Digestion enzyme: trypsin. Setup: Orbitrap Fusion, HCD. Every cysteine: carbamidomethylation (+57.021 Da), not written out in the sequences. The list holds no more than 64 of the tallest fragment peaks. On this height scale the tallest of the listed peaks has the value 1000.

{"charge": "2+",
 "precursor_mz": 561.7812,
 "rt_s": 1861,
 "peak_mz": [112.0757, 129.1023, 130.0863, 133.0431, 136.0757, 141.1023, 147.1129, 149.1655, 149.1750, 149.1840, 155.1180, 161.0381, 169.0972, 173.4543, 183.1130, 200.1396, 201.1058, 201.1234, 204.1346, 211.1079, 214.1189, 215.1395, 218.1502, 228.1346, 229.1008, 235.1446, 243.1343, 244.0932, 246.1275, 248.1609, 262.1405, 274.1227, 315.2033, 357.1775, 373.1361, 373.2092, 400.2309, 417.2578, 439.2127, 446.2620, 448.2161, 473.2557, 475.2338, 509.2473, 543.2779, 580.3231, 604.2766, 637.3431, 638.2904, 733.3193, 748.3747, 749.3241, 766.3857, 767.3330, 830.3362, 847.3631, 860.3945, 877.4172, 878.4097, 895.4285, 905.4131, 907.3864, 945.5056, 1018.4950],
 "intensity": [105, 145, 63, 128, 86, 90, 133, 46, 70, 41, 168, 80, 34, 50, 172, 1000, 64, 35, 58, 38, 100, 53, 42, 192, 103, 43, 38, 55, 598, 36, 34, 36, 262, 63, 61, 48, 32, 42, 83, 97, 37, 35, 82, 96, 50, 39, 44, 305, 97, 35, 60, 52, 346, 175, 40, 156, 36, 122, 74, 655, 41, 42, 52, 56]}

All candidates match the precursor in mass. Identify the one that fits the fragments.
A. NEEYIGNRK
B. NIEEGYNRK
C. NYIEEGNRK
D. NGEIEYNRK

(B)
Matched b and y ions per candidate: 4 for A, 9 for B, 2 for C and 3 for D.

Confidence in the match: 99%
Fragment annotation:
m/z 147.1129: y1
m/z 417.2578: y3
m/z 580.3231: y4
m/z 637.3431: y5
m/z 766.3857: y6
m/z 895.4285: y7
m/z 448.2161: y7^2+
m/z 228.1346: b2
m/z 357.1775: b3
m/z 129.1023: y1-18
m/z 130.0863: y1-17
m/z 400.2309: y3-17
m/z 748.3747: y6-18
m/z 877.4172: y7-18
m/z 878.4097: y7-17
m/z 439.2127: y7-18^2+
m/z 211.1079: b2-17
m/z 200.1396: a2
m/z 215.1395: internal-IE-28
m/z 243.1343: internal-IE
m/z 136.0757: immonium Y
Probably co-isolated: CINEECPAK (2+), giving y2 218.1502, b2 274.1227, y3 315.2033, y4 475.2338, y5 604.2766, y6 733.3193, y7 847.3631